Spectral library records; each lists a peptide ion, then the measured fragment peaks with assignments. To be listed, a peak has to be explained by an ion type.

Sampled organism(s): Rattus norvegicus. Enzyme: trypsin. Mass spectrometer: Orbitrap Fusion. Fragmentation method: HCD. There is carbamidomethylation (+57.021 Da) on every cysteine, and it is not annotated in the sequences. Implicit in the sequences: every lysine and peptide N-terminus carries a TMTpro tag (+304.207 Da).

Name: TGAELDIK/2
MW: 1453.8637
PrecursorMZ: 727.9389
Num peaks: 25
201.087 26 int(AE)
305.214 457 whole tag
378.267 91 a1
388.251 35 y4-NH3++
406.262 371 b1
445.273 25 b2-H2O
451.320 992 y1
463.283 160 b2
506.326 112 a3
534.320 243 b3
564.404 995 y2
635.368 105 a4
663.363 565 b4
679.431 320 y3
718.934 95 parent-H2O++
748.452 58 a5
776.447 243 b5
792.515 211 y4
873.464 36 b6-H2O
891.474 999 b6
921.557 106 y5
976.563 78 a7
992.594 54 y6
1004.558 278 b7
1049.616 143 y7
Confidence in the match: 0.99